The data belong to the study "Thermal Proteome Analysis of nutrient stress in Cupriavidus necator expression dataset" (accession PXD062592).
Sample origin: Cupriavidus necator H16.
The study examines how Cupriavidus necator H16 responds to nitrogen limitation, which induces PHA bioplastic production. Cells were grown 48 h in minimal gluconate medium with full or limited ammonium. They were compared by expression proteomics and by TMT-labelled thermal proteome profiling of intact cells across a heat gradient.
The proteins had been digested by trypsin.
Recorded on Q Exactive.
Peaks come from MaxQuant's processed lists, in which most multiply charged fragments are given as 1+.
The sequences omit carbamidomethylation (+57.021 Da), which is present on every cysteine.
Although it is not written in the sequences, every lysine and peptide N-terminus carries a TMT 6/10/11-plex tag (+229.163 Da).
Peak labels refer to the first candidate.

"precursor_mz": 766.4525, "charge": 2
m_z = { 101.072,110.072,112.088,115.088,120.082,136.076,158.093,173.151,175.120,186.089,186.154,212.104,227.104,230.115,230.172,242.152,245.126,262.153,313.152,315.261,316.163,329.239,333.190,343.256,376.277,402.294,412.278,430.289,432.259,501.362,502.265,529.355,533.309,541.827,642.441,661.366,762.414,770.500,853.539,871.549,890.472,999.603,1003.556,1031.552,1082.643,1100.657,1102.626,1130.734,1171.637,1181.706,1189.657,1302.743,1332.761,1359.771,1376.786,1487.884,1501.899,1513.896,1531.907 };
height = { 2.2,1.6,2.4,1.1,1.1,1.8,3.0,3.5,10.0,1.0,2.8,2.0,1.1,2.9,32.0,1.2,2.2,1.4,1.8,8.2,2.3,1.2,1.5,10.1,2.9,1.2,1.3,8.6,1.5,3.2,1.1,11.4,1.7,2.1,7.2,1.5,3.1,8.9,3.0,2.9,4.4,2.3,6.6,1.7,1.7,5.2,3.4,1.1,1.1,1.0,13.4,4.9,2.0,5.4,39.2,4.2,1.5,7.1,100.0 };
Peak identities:
101.07: Imm-Q
112.09: Imm-R-NH3
158.09: y1-NH3
175.12: y1
230.17: intact tag
245.13: y2-NH3
262.15: y2
315.26: a1
316.16: y3-NH3
333.19: y3
343.26: b1
402.29: a2
412.28: b2-H2O
430.29: b2
432.26: y4
501.36: a3
529.36: b3
533.31: y5
642.44: b4
661.37: y6
762.41: y7
770.50: b5
853.54: b6-H2O
871.55: b6
890.47: y8
999.60: b7
1003.56: y9
1082.64: b8-H2O
1100.66: b8
1102.63: y10
1171.64: y11-H2O
1181.71: b9-H2O
1189.66: y11
1531.91: prec
Best hit: LSVLQTQTVASR
Conf.: 99%
Elemental formula: C63[13C]4H119N18[15N]O21 | Monoisotopic mass: 1530.8932 Da | Matched intensity: 74% | Protein: Response regulator (H16_A3117, Q0K729) | Measured neutral mass: 1530.890 Da